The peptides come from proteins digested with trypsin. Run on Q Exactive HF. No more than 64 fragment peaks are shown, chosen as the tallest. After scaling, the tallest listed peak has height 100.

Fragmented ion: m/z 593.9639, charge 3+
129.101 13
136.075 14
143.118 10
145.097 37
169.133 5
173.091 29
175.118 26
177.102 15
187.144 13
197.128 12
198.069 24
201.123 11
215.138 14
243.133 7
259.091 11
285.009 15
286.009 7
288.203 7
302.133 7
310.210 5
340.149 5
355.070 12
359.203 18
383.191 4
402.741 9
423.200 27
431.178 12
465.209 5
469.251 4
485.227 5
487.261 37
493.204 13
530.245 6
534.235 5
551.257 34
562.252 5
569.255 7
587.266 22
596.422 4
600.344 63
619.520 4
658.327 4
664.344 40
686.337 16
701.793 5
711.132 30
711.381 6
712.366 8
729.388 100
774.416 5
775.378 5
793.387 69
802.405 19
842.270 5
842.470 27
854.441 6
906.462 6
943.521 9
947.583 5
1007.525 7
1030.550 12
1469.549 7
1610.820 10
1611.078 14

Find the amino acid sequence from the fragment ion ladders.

The precursor sits at m/z 593.9639 with charge 3+, so the neutral mass is 1778.870 Da.

y ions, from the C-terminus, starting at water plus a proton (19.018):
y1 175.118: +156.100 = R
y3 423.200: +248.082 = a gap that may be M(+15.99) + T (this step gives no order)
y4 551.257: +128.057 = Q
y5 664.344: +113.087 = L/I
y6 793.387: +129.043 = E
y7 906.462: +113.075 = L/I
y8 1007.525: +101.063 = T
MH+ exceeds the last y ion by 772.35, corresponding to an open gap

b series read N-terminus first; origin at a proton (1.007):
b2 173.091: +172.084 = a gap that may be A + T (this step gives no order)
b3 302.133: +129.042 = E
b4 431.178: +129.045 = E
b5 530.245: +99.067 = V
b6 587.266: +57.021 = G
b7 686.337: +99.071 = V

Across the two ladders, b 686.337 to the complement of y 1007.525: 87.02 = S

The steps fix [gap 172.084]EEVGVSTLELQ[gap 248.082]R, where a mass stands for residues that they leave open. I and L are not distinguished.

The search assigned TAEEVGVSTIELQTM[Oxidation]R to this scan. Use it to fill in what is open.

TA weighs 172.085, for the gap of 172.084.
TM[Oxidation] weighs 248.083, for the gap of 248.082.
The peptide's calculated mass is 1778.872 Da.

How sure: 0.99
Peak identities:
a2: 145.097
b2: 173.091
y1: 175.118
b3: 302.133
y3-CH4SO: 359.203
y3: 423.200
b4: 431.178
y4-CH4SO: 487.261
b5: 530.245
y4-NH3: 534.235
y4: 551.257
b6-H2O: 569.255
b6: 587.266
y5-CH4SO: 600.344
y5: 664.344
b7: 686.337
y6-CH4SO: 729.388
y6-H2O: 775.378
y6: 793.387
y7-CH4SO: 842.470
y7: 906.462
y8-CH4SO: 943.521
y8: 1007.525
y9-CH4SO: 1030.550